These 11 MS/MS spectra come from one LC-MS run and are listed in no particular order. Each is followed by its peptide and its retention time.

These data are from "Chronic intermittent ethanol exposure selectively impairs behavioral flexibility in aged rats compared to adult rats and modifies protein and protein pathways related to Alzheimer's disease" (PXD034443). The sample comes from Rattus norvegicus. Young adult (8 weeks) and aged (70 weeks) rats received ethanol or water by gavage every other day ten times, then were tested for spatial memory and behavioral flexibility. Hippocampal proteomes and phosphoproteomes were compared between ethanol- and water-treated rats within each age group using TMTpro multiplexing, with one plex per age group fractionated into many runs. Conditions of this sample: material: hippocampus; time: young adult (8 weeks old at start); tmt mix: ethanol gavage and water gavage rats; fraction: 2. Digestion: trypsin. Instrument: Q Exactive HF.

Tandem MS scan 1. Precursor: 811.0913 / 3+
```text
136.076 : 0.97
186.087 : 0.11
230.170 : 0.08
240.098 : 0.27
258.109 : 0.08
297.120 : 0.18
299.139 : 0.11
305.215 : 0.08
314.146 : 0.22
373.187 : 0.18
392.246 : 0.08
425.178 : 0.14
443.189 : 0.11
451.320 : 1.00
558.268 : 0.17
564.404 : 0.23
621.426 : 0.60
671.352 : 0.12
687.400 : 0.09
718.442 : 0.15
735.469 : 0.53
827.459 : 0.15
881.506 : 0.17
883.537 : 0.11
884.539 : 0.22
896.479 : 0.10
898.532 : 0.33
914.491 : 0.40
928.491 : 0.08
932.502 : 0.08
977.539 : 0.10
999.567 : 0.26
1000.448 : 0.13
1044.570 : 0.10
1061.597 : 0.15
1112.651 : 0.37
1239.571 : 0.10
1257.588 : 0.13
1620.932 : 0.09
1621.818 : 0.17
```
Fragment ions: {"451.320": "y1", "564.404": "y2", "621.426": "y3", "735.469": "y4", "898.532": "y5", "1061.597": "y6", "258.109": "b2", "443.189": "b4", "1000.448": "b9", "1257.588": "b12", "718.442": "y4-NH3", "881.506": "y5-NH3", "1044.570": "y6-NH3", "240.098": "b2-H2O", "297.120": "b3-H2O", "425.178": "b4-H2O", "1239.571": "b12-H2O", "186.087": "internal QG", "314.146": "internal QGQ", "373.187": "internal QPF", "558.268": "internal PFQGQ", "671.352": "internal PFQGQL", "136.076": "imm Y", "305.215": "tag ion"}
Candidate: EQGQPFQGQLSGLYYNGLK(tmtpro)
Assignment confidence: very strong
Lower-ranked matches: nothing close
Retention time: 89.9 min

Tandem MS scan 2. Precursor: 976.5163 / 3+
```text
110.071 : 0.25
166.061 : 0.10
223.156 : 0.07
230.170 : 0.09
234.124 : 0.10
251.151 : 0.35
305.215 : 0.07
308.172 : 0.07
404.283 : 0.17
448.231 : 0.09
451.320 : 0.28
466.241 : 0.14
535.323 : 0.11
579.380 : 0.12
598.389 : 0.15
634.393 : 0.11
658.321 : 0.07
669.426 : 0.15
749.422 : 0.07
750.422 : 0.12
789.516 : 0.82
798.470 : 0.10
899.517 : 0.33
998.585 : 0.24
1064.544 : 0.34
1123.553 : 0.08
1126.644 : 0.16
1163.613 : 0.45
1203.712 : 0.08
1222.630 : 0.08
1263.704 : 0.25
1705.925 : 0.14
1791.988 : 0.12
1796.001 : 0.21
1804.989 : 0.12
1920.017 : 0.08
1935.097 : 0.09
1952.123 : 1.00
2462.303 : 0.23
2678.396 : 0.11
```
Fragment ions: {"451.320": "y1", "598.389": "y2", "669.426": "y3", "798.470": "y4", "899.517": "y5", "998.585": "y6", "1126.644": "y7", "1263.704": "y8", "1705.925": "y14", "1804.989": "y15", "1920.017": "y16", "2462.303": "y21", "251.151": "b2", "308.172": "b3", "466.241": "b5", "1123.553": "b11", "1222.630": "b12", "223.156": "a2", "658.321": "internal PANFLD", "110.071": "imm H", "305.215": "tag ion"}
Candidate: LHGGTPANFLDVGGGATVHQVTEAFK(tmtpro)
Assignment confidence: very strong
Lower-ranked matches: nothing close
Retention time: 80.9 min

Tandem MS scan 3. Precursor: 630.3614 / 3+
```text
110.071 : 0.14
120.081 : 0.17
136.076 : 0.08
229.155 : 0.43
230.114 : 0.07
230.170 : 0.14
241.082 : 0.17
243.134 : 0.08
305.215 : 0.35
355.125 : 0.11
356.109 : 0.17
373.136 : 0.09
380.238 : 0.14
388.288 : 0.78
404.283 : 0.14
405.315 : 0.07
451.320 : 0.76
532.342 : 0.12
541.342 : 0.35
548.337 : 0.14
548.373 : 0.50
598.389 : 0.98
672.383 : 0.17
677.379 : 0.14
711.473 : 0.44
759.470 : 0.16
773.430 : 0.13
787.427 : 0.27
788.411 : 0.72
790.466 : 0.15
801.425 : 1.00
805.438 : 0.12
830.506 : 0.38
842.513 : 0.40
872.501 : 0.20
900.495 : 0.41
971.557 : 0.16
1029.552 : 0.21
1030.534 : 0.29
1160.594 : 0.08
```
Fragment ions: {"451.320": "y1", "598.389": "y2", "711.473": "y3", "842.513": "y4", "971.557": "y5", "373.136": "b3", "805.438": "b4", "872.501": "y9-NH3(2+)", "241.082": "b2-NH3", "355.125": "b3-H2O", "356.109": "b3-NH3", "787.427": "b4-H2O", "788.411": "b4-NH3", "1029.552": "b6-H2O", "1030.534": "b6-NH3", "1160.594": "b7-H2O", "230.114": "a2", "243.134": "internal LE", "548.337": "internal DK(tmtpro)", "677.379": "internal EDK(tmtpro)", "790.466": "internal EDK(tmtpro)L", "120.081": "imm F", "305.215": "tag ion"}
Candidate: QEDK(tmtpro)LEMLFK(tmtpro)
Assignment confidence: very strong
Lower-ranked matches: nothing close
Retention time: 83.7 min

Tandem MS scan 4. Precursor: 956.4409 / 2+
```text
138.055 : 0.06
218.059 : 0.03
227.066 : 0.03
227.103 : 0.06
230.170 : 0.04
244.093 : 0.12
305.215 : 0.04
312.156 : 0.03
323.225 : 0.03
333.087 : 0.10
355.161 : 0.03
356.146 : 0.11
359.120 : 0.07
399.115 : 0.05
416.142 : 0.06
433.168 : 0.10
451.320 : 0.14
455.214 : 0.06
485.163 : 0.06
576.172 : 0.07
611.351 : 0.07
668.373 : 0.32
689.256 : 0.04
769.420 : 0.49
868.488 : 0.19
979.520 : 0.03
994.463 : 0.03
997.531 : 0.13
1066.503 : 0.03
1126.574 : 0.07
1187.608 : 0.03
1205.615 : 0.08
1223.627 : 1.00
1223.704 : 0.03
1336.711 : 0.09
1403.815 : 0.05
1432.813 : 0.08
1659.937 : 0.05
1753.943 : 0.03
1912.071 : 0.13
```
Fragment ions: {"451.320": "y1", "611.351": "y2", "668.373": "y3", "769.420": "y4", "868.488": "y5", "997.531": "y6", "1126.574": "y7", "1223.627": "y8", "1336.711": "y9", "244.093": "b2", "359.120": "b3", "416.142": "b4", "576.172": "b5", "689.256": "b6", "979.520": "y6-H2O", "1205.615": "y8-H2O", "227.066": "b2-NH3", "399.115": "b4-NH3", "218.059": "internal GC(cam)", "227.103": "internal PE", "333.087": "internal DGC(cam)", "356.146": "internal PEE", "455.214": "internal PEEV", "305.215": "tag ion"}
Candidate: DQDGC(cam)LPEEVTGC(cam)K(tmtpro)
Assignment confidence: very strong
Lower-ranked matches: nothing close
Retention time: 62.2 min

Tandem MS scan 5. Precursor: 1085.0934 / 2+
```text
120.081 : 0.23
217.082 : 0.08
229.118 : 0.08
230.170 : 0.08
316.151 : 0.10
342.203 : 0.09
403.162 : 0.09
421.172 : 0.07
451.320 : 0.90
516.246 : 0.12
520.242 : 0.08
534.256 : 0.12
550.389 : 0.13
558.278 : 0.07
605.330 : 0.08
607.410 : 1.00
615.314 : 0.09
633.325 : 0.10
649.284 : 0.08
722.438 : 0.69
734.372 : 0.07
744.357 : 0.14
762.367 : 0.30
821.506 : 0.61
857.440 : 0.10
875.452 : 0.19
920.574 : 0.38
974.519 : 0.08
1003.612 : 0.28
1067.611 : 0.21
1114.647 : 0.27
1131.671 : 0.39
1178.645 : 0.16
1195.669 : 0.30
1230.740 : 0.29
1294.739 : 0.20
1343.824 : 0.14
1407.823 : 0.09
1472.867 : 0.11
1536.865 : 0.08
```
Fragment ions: {"451.320": "y1", "550.389": "y2", "607.410": "y3", "722.438": "y4", "821.506": "y5", "920.574": "y6", "1067.611": "y7", "1195.669": "y8", "1294.739": "y9", "1407.823": "y10", "1536.865": "y11", "534.256": "b5", "633.325": "b6", "762.367": "b7", "875.452": "b8", "974.519": "b9", "1003.612": "y7-CH4SO", "1131.671": "y8-CH4SO", "1178.645": "y8-NH3", "1230.740": "y9-CH4SO", "1343.824": "y10-CH4SO", "1472.867": "y11-CH4SO", "516.246": "b5-H2O", "615.314": "b6-H2O", "744.357": "b7-H2O", "857.440": "b8-H2O", "605.330": "a6", "734.372": "a7", "217.082": "internal SE", "229.118": "internal EV", "316.151": "internal SEV", "342.203": "internal VEL", "421.172": "internal GFSE", "120.081": "imm F"}
Candidate: LGFSEVELVQM(ox)VVDGVK(tmtpro)
Assignment confidence: very strong
Lower-ranked matches: nothing close
Retention time: 106.1 min

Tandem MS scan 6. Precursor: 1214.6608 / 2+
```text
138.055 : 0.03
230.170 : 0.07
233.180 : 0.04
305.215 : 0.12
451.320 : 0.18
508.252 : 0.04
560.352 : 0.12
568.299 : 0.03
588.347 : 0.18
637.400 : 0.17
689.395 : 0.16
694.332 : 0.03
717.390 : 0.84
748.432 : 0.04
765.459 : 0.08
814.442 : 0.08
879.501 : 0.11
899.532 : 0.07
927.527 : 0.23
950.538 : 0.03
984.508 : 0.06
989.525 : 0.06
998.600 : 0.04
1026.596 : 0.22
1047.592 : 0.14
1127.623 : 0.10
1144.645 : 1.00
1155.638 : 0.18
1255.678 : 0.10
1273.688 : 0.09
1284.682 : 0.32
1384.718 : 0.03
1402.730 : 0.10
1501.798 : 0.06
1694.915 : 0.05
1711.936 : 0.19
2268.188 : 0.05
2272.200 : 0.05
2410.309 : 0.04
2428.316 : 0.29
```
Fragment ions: {"451.320": "y1", "637.400": "y2", "765.459": "y3", "879.501": "y4", "950.538": "y5", "1047.592": "y6", "1144.645": "y7", "1273.688": "y8", "1402.730": "y9", "1501.798": "y10", "1711.936": "y12", "588.347": "b2", "717.390": "b3", "814.442": "b4", "927.527": "b5", "1026.596": "b6", "1155.638": "b7", "1284.682": "b8", "748.432": "y3-NH3", "1127.623": "y7-NH3", "1255.678": "y8-H2O", "1384.718": "y9-H2O", "1694.915": "y12-NH3", "560.352": "a2", "689.395": "a3", "899.532": "a5", "998.600": "a6", "2428.316": "prec", "508.252": "internal PPANQ", "568.299": "internal PLVEE", "694.332": "internal PPANQW", "305.215": "tag ion"}
Candidate: (tmtpro)-PWEPLVEEPPANQWK(tmtpro)
Assignment confidence: very strong
Lower-ranked matches: nothing close
Retention time: 96.6 min

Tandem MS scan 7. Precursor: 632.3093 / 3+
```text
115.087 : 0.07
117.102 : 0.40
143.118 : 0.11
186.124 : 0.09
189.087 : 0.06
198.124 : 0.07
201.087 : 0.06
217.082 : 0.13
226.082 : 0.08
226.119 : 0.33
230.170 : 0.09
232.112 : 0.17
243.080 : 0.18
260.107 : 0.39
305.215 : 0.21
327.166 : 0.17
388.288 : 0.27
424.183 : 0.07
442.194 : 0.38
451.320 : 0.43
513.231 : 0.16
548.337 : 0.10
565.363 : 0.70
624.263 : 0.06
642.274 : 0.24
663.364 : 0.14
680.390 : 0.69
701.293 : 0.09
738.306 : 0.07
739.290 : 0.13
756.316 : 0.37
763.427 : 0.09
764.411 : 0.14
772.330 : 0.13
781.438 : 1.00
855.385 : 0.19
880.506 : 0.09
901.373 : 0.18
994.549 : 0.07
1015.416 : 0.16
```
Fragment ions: {"451.320": "y1", "565.363": "y2", "680.390": "y3", "781.438": "y4", "880.506": "y5", "994.549": "y6", "260.107": "b2", "701.293": "b6", "772.330": "b7", "901.373": "b8", "1015.416": "b9", "548.337": "y2-NH3", "663.364": "y3-NH3", "763.427": "y4-H2O", "764.411": "y4-NH3", "232.112": "a2", "189.087": "internal TD-CO", "198.124": "internal PQ-CO", "201.087": "internal AE", "217.082": "internal TD", "226.119": "internal PQ", "327.166": "internal PQT", "442.194": "internal PQTD", "513.231": "internal PQTDA", "642.274": "internal PQTDAE", "305.215": "tag ion"}
Candidate: VC(cam)PQTDAENVTDNK(tmtpro)
Assignment confidence: very strong
Lower-ranked matches: nothing close
Retention time: 40.3 min

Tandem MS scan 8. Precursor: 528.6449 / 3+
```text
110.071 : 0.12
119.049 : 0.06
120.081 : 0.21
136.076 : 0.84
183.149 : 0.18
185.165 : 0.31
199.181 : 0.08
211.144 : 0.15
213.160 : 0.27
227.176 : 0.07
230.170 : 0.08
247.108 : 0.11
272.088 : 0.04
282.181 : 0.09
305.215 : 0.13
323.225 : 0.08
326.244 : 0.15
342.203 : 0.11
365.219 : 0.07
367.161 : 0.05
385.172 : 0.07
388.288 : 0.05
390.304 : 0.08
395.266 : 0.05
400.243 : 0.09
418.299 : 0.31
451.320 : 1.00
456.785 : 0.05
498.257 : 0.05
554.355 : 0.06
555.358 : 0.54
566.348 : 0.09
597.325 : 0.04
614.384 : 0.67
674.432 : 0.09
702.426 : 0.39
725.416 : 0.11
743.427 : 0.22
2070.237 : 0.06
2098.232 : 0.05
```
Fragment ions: {"451.320": "y1", "614.384": "y2", "743.427": "y3", "213.160": "b2", "326.244": "b3", "554.355": "b5", "725.416": "y3-H2O", "185.165": "a2", "199.181": "internal LL-CO", "227.176": "internal LL", "342.203": "internal LLD", "136.076": "imm Y", "305.215": "tag ion"}
Candidate: IVLLDSSLEYK(tmtpro)
Assignment confidence: very strong
Lower-ranked matches: nothing close
Retention time: 86.8 min

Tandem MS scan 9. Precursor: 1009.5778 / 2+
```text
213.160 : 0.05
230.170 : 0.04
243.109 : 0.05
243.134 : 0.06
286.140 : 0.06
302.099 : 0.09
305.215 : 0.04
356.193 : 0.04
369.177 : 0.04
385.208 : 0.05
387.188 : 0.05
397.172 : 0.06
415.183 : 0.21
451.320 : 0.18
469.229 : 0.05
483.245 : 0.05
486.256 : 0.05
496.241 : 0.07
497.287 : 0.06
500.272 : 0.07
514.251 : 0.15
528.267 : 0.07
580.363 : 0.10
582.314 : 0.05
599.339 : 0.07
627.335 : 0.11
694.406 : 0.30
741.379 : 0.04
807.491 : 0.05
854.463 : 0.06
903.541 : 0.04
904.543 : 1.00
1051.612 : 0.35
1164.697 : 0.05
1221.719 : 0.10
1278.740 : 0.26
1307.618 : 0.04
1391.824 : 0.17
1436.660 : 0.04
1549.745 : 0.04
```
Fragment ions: {"451.320": "y1", "580.363": "y2", "694.406": "y3", "807.491": "y4", "904.543": "y5", "1051.612": "y6", "1164.697": "y7", "1221.719": "y8", "1278.740": "y9", "1391.824": "y10", "243.134": "b2", "415.183": "b4", "528.267": "b5", "627.335": "b6", "854.463": "b9", "397.172": "b4-H2O", "387.188": "a4", "500.272": "a5", "599.339": "a6", "213.160": "internal LV", "286.140": "internal GDL", "302.099": "internal EGD", "385.208": "internal GDLV", "305.215": "tag ion"}
Candidate: IEGDLVLGGLFPINEK(tmtpro)
Assignment confidence: very strong
Lower-ranked matches: nothing close
Retention time: 104.0 min

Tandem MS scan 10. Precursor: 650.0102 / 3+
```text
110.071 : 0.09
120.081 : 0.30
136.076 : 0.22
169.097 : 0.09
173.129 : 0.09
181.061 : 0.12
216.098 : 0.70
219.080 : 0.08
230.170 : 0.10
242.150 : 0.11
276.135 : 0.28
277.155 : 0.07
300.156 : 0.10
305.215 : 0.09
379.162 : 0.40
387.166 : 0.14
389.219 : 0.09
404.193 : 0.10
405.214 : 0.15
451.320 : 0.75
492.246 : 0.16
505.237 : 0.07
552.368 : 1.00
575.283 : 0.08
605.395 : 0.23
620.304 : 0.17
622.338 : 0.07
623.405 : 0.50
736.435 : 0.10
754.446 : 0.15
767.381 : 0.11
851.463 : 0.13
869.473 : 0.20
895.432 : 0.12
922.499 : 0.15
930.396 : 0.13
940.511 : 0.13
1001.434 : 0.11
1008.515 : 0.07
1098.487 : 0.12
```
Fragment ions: {"451.320": "y1", "552.368": "y2", "623.405": "y3", "754.446": "y4", "869.473": "y5", "940.511": "y6", "216.098": "b2", "379.162": "b3", "492.246": "b4", "620.304": "b5", "895.432": "b7", "1008.515": "b8", "605.395": "y3-H2O", "736.435": "y4-H2O", "851.463": "y5-H2O", "922.499": "y6-H2O", "242.150": "internal LQ", "276.135": "internal QF", "277.155": "internal YL", "300.156": "internal LAD", "389.219": "internal LQF", "404.193": "internal QFQ", "405.214": "internal QYL", "120.081": "imm F", "136.076": "imm Y", "305.215": "tag ion"}
Candidate: SQYLQFQLADMATK(tmtpro)
Assignment confidence: very strong
Lower-ranked matches: nothing close
Retention time: 90.4 min

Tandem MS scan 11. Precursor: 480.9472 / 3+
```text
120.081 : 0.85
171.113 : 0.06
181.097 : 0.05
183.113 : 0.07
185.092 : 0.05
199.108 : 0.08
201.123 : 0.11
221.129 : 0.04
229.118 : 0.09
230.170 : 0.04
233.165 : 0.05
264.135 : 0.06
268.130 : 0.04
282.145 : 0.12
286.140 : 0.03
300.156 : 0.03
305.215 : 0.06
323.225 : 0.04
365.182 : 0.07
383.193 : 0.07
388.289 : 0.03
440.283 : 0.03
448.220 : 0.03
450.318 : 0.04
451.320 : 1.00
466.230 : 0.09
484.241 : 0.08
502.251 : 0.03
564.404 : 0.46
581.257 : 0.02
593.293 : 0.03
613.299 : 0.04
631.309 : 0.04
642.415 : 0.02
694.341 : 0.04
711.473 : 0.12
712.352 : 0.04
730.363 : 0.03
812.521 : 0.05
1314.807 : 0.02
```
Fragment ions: {"451.320": "y1", "564.404": "y2", "711.473": "y3", "812.521": "y4", "229.118": "b2", "730.363": "b7", "712.352": "b7-H2O", "201.123": "a2", "171.113": "internal PT-CO", "181.097": "internal PT-H2O", "199.108": "internal PT", "282.145": "internal PTT-H2O", "300.156": "internal PTT", "502.251": "internal PTTTT", "120.081": "imm F", "305.215": "tag ion"}
Candidate: LDPTTTTFLK(tmtpro)
Assignment confidence: very strong
Lower-ranked matches: nothing close
Retention time: 75.5 min